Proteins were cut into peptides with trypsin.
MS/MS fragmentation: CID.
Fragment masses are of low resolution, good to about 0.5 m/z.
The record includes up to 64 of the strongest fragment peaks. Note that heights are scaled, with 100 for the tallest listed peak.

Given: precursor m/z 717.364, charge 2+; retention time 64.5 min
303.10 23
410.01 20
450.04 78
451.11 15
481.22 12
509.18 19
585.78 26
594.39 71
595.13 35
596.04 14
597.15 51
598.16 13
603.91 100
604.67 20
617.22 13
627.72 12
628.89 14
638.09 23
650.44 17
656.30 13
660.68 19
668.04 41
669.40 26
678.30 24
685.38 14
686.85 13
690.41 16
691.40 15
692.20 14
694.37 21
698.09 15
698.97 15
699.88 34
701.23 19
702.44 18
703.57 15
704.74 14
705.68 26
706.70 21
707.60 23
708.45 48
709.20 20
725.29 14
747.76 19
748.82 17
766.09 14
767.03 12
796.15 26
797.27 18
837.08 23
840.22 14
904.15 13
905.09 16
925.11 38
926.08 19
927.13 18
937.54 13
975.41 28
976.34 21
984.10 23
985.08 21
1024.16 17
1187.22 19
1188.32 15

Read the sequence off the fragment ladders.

Neutral precursor mass: 1432.713 Da, from m/z 717.364 at charge 2+.

From the C-terminus, the y series, with water plus one proton (19.018) as its origin:
y2 303.10: +284.08 = possibly F + H, or H + M(+15.99), or K/Q + R
y3 450.04: +146.94 = F
y4 597.15: +147.11 = F
y5 668.04: +70.89 = A
y6 796.15: +128.11 = K/Q
y7 925.11: +128.96 = E
y8 1024.16: +99.05 = V
y9 1187.22: +163.06 = Y
The whole peptide (MH+) lies 246.50 above the last y ion, matching possibly D + M, or F + V, or M(+15.99) + V

b series (read from the N-terminus; start 1.007, a proton):
b? 410.01: +409.00 = residues not identified by this step
b? 509.18: +99.17 = V
b? 638.09: +128.91 = E
b? 766.09: +128.00 = K/Q
b? 837.08: +70.99 = A
b? 984.10: +147.02 = F
Remaining mass between the last b ion and MH+ - H2O: 431.61 = residues not identified by this step

Together the steps give <gap 246.50>YVE(K/Q)AFF<gap 284.08>, with each open stretch written as its mass.

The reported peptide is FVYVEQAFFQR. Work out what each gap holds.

246.50 = FV (calculated 246.137)
284.08 = QR (calculated 284.160)
Calculated mass 1432.714 Da; observed 1432.713 Da.

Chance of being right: 0.99
Interpreted peaks: 303.10 y2 | 410.01 b3 | 450.04 y3 | 451.11 y3 isotope | 509.18 b4 | 594.39 y9 2+ | 597.15 y4 | 598.16 y4 isotope | 638.09 b5 | 668.04 y5 | 708.45 precursor-H2O 2+ | 766.09 b6 | 796.15 y6 | 837.08 b7 | 925.11 y7 | 926.08 y7 isotope | 984.10 b8 | 1024.16 y8 | 1187.22 y9 | 1188.32 y9 isotope